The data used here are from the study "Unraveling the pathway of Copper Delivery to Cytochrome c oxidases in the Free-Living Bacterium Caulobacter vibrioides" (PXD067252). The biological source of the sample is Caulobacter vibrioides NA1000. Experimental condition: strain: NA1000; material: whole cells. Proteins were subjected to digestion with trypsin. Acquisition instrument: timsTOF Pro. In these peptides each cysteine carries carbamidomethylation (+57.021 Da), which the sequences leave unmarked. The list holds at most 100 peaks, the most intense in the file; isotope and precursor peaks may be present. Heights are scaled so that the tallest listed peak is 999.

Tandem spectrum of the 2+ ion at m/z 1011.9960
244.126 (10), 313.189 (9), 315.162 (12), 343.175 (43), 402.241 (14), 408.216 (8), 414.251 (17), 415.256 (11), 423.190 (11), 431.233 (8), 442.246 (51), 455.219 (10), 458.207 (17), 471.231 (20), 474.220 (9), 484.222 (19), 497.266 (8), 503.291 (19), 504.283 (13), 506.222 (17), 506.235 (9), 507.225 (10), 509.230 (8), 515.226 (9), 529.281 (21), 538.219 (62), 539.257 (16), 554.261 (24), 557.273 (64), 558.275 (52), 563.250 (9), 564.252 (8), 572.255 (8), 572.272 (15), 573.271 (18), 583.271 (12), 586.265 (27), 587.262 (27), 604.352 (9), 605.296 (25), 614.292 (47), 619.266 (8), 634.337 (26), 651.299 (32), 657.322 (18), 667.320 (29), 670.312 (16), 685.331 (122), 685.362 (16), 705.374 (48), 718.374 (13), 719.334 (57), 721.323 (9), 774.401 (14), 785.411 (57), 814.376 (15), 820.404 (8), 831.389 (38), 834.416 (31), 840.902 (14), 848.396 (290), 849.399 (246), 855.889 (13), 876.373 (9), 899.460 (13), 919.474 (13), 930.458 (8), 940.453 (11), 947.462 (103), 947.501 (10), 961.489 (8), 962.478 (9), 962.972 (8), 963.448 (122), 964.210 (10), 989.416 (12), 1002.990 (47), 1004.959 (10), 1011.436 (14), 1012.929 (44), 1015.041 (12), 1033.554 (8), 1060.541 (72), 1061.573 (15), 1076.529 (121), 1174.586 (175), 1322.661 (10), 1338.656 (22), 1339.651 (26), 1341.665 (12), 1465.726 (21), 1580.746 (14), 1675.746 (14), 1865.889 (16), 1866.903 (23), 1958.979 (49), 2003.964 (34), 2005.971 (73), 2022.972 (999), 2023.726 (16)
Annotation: 423.19 = y(3) +EM(ox)K, 538.22 = y(4) +D, 651.30 = y(5) +L, 963.45 = y(8) +NPT, 1076.53 = y(9) +L, 1338.66 = y(11) +YV, 840.90 = y(15)²⁺, 1866.90 = y(16) +W, 962.48 = y(17)²⁺ +G, 343.18 = b(3) +VGW, 442.25 = b(4) +V, 557.27 = b(5) +D, 614.29 = b(6) +G, 685.33 = b(7) +A, 848.40 = b(8) +Y, 947.46 = b(9) +V, 1060.54 = b(10) +L, 1174.59 = b(11) +N, 474.22 = y(4)-CH4SO, 831.39 = y(7)-H2O, 930.46 = y(17)-CH4SO²⁺, 539.26 = b(5)-H2O, 667.32 = b(7)-H2O, 414.25 = a(4), 820.40 = a(8), 1002.99 = precursor-H2O²⁺, 2022.97 = precursor, 458.21 = GWVD internal, 849.40 = b(8) M+1, 962.97 = y(17)²⁺ M+1, 1339.65 = y(11) M+1
Call: VGWVDGAYVLNPTLDEM(ox)K
Confidence: 99%
Theoretical neutral mass: 2021.9768 Da; Mass error: +0.3 ppm; Share of listed intensity explained: 69%; Bonds covered: 14 of 17; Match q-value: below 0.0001; Organism: Caulobacter vibrioides
Likely interfering peptide: SGVAEGAFENDLEAMTQVR, charge 2, m/z 1012.48; its peaks: 503.29 = y(4), 634.34 = y(5), 705.37 = y(6), 719.33 = b(8), 834.42 = y(7), 947.50 = y(8), 1580.75 = y(14)